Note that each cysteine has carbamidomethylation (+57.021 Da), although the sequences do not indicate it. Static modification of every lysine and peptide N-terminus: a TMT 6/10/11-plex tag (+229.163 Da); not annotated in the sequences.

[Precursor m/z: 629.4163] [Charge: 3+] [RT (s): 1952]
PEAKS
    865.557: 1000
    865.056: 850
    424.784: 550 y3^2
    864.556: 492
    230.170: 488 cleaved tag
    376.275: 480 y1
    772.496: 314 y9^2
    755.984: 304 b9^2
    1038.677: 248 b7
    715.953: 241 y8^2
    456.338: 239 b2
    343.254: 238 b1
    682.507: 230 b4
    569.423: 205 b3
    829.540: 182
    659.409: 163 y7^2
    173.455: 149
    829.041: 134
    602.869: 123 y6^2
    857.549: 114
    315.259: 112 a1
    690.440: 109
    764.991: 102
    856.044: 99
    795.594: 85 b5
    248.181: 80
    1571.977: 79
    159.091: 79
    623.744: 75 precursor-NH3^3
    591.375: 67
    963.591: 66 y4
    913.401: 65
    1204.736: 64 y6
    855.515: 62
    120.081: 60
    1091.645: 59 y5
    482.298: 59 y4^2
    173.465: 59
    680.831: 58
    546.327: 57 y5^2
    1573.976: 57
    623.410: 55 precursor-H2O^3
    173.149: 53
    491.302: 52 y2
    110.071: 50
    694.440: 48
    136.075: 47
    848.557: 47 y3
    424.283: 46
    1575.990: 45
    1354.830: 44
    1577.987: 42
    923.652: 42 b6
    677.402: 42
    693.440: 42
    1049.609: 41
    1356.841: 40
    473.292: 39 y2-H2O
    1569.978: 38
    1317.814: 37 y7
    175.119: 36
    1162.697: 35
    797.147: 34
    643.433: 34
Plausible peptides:
- LLLLLQDKDK | 99%
PTMs: only the fixed ones | Formula: C79[13C]12H159N16[15N]3O22 | Theoretical neutral mass: 1885.2221 Da | Precursor error: +2.6 ppm | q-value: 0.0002 | Organism: Homo sapiens | Neutral mass: 1885.227 Da

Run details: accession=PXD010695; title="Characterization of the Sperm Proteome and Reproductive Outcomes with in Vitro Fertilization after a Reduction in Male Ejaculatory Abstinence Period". The specimen is from Homo sapiens. Sample details: material: sperm from semen; clinical group: normal. The peptides result from digestion with trypsin. The fragmentation method was HCD, and the measurements were made on Orbitrap Fusion.